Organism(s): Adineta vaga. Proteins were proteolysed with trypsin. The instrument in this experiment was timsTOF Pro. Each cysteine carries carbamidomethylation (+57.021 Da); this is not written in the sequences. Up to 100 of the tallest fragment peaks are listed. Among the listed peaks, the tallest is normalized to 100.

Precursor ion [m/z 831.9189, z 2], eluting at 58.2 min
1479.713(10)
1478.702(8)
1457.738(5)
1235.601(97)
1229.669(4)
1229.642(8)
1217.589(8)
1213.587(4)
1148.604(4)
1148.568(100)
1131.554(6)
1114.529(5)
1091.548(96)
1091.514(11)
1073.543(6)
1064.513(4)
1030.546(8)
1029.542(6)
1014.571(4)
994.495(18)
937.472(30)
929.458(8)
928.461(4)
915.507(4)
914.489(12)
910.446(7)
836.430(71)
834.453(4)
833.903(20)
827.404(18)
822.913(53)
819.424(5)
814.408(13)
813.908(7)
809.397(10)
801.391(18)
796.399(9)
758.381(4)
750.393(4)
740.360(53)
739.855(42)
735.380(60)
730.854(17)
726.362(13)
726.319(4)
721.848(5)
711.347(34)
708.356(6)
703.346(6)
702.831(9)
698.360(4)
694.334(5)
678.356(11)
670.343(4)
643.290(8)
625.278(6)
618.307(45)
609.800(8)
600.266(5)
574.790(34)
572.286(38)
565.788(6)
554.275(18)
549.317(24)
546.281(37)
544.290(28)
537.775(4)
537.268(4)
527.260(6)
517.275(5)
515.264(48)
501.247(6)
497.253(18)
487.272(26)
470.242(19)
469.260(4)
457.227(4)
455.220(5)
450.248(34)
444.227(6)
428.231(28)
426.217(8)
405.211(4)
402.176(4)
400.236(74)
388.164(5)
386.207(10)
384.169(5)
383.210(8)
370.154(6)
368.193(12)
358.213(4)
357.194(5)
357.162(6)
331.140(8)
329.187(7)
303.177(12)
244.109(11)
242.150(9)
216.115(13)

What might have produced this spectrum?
{"ALGWSGPGTTGEVFQR": "very strong"}

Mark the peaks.
mz,ion
216.115,int GW-CO
242.150,b3
244.109,int GW
303.177,y2
331.140,int GWS
357.194,int LGW
388.164,int GWSG
400.236,a4
428.231,b4
444.227,int LGWS
450.248,y3
497.253,b5-H2O
515.264,b5
537.268,y10-H2O^2
544.290,a6
546.281,y10^2
549.317,y4
554.275,b6-H2O
565.788,y11-H2O^2
572.286,b6
574.790,y11^2
609.800,y12-NH3^2
618.307,y12^2
678.356,y5
698.360,a8
702.831,y13-NH3^2
708.356,b8-H2O
711.347,y13^2
726.362,b8
730.854,y14-H2O^2
735.380,y6
739.855,y14^2
740.360,y14^2 iso1
796.399,y15^2
809.397,b9-H2O
822.913,precursor-H2O^2
827.404,b9
836.430,y7
910.446,b10-H2O
928.461,b10
937.472,y8
994.495,y9
1073.543,y10-H2O
1091.548,y10
1114.529,b12
1131.554,y11-NH3
1148.568,y11
1213.587,b13
1217.589,y12-H2O
1235.601,y12
1478.702,y14
1479.713,y14 iso1

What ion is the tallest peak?
The ion at m/z 1148.568 is y11, corresponding to the last 11 residues (GPGTTGEVFQR), charge 1+.

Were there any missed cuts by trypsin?
Count: 0.

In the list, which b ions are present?
b3, b4, b5, b6, b8, b9, b10, b12 and b13.